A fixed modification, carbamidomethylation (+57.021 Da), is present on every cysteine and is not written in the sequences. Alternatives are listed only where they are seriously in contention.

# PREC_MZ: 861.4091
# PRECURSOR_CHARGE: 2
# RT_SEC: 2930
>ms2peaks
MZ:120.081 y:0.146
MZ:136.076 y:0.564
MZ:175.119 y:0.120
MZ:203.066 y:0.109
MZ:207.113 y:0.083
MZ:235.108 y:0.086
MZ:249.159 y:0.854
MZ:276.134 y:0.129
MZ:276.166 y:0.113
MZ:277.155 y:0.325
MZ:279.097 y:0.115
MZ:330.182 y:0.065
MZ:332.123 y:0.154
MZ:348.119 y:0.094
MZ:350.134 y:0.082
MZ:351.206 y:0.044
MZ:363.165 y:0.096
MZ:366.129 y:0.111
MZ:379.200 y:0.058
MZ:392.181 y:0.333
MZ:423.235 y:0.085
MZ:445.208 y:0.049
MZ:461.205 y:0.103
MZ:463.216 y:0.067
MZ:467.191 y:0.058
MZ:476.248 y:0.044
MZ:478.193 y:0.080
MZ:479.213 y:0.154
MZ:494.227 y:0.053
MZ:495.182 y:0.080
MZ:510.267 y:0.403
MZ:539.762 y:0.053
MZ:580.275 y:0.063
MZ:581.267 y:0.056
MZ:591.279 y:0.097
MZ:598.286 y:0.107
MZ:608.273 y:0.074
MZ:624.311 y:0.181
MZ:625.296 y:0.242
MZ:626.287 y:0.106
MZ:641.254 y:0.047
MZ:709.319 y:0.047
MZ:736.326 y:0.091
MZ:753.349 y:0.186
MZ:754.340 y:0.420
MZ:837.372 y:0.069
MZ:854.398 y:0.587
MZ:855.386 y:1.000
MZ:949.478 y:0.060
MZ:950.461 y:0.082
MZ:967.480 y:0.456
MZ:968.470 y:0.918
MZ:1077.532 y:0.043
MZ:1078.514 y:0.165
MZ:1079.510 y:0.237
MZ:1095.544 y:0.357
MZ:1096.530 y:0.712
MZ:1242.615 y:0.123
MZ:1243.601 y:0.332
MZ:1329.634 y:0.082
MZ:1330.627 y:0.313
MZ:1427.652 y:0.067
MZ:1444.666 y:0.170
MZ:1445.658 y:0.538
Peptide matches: {"LYDSFQLTENSFTR as its M+1 isotope": "45%", "LYDSFQ[Deamidated]LTENSFTR": "30%", "LYDSFQLTEN[Deamidated]SFTR": "15%"}
Protein match: DNA polymerase subunit gamma-2 (POLG2, Q9UHN1)
Taxon: Homo sapiens
Measured neutral mass: 1720.804 Da (M+1 peak)
Fragment matches (first sequence):
120.081,imm(F)
136.076,imm(Y)
175.119,y1
203.066,int. DS
207.113,int. SF-CO
235.108,int. SF
249.159,a2
276.134,int. FQ
276.166,y2
277.155,b2
279.097,int. YD
332.123,int. DSF-H2O
348.119,int. YDS-H2O
350.134,int. DSF
363.165,int. SFQ
366.129,int. YDS
392.181,b3
423.235,y3
461.205,b4-H2O
476.248,int. SFQL
478.193,int. DSFQ
479.213,b4
510.267,y4
539.762,y9-NH3++
598.286,a5
608.273,b5-H2O
624.311,y5
626.287,b5
736.326,b6-H2O
753.349,y6
754.340,b6
837.372,y7-NH3
854.398,y7
949.478,y8-H2O
950.461,b8-H2O
967.480,y8
968.470,b8
1077.532,y9-H2O
1078.514,y9-NH3
1079.510,b9-H2O
1095.544,y9
1242.615,y10
1329.634,y11
1330.627,y11 isotope
1427.652,b12-H2O
1444.666,y12
1445.658,b12

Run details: Derived from Homo sapiens. Spectra were acquired by HCD fragmentation.